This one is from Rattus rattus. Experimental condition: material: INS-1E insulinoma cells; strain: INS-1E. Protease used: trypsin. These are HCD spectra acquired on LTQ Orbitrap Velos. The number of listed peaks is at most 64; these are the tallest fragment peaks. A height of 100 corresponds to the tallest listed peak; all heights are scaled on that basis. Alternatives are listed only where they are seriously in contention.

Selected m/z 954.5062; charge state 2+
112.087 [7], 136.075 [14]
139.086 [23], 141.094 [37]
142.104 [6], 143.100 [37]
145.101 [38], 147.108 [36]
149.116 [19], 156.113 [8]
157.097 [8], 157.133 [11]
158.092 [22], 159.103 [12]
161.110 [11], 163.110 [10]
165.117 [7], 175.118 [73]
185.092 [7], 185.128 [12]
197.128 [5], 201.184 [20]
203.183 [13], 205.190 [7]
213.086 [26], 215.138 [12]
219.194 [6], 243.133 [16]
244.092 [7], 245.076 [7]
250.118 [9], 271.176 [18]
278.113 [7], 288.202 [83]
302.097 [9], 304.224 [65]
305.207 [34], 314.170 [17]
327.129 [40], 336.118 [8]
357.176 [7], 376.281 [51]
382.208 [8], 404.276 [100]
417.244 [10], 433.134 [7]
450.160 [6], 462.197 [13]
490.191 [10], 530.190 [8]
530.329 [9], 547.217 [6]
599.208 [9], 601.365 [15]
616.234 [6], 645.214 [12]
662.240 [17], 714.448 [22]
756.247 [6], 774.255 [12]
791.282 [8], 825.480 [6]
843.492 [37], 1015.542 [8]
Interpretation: (+304.21)-VPDNYGDEIAIELR (high, 99%)
Monoisotopic mass: 1906.9943 Da
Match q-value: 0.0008
Labelled peaks:
- immonium R-NH3, 112.087
- immonium Y, 136.075
- y1-NH3, 158.092
- y1, 175.118
- y2-NH3, 271.176
- y2, 288.202
- internal-GDE, 302.097
- whole tag, 305.207
- internal-EIA, 314.170
- internal-PDN, 327.129
- internal-YGD, 336.118
- a1, 376.281
- b1, 404.276
- y3, 417.244
- internal-DNYG, 450.160
- internal-PDNY, 490.191
- y4, 530.329
- internal-PDNYG, 547.217
- y5, 601.365
- internal-PDNYGD, 662.240
- y6, 714.448
- y7-H2O, 825.480
- y7, 843.492
- y9, 1015.542